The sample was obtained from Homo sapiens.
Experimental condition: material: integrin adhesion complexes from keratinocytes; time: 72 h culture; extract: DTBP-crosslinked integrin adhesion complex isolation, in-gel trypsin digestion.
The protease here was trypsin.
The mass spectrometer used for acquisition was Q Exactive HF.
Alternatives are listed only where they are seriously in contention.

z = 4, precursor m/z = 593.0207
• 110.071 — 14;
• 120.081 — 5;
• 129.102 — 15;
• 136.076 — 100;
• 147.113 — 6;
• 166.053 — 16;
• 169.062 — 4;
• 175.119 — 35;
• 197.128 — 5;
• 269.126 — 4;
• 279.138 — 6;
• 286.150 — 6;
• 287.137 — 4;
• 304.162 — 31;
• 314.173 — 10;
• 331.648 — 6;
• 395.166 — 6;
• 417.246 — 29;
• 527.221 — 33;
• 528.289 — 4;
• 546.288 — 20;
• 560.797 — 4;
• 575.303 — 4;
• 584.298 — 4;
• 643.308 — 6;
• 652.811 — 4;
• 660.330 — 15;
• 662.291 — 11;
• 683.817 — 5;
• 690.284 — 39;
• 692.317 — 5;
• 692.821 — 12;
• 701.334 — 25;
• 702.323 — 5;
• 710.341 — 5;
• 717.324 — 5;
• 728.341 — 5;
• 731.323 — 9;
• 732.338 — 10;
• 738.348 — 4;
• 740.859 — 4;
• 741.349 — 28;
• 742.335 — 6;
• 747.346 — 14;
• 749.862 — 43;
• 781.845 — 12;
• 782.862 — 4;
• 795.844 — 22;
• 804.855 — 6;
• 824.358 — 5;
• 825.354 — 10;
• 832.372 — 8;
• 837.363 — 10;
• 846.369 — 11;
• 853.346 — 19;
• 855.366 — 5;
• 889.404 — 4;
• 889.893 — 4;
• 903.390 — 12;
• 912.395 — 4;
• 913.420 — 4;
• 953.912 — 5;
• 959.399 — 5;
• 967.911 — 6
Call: EGSDRYYPPREEETNEIER
How sure: 0.99
Modifications: none
Precursor error: -1.3 ppm
Share of listed intensity explained: 70%
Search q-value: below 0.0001
Protein match: Cysteine-rich secretory protein LCCL domain-containing 1 (CRISPLD1, Q9H336)
Protein positions: 243-261
Neutral mass: 2368.054 Da
Residues the ladder does not order: S3-Y7, R10-E13
Matched peaks: y1+ +R at 175.119 | y2+ +E at 304.162 | y3+ +I at 417.246 | y4+ +E at 546.288 | y5+ +N at 660.330 | y10++ at 652.811 | y11++ +P at 701.334 | y12++ +P at 749.862 | y17+++ at 728.341 | y18+++ +G at 747.346 | b13++ at 804.855 | b15++ +TN at 912.395 | y2-H2O+ at 286.150 | y2-NH3+ at 287.137 | y5-NH3+ at 643.308 | y11-NH3++ at 692.821 | y12-H2O++ at 740.859 | y12-NH3++ at 741.349 | b2-H2O+ at 169.062 | b5-H2O+ at 527.221 | b6-H2O+ at 690.284 | b7-H2O+ at 853.346 | b12-H2O++ at 731.323 | b13-H2O++ at 795.844 | b14-H2O++ at 846.369 | b15-H2O++ at 903.390 | b16-H2O++ at 967.911 | PREEET internal at 742.335 | Y immonium at 136.076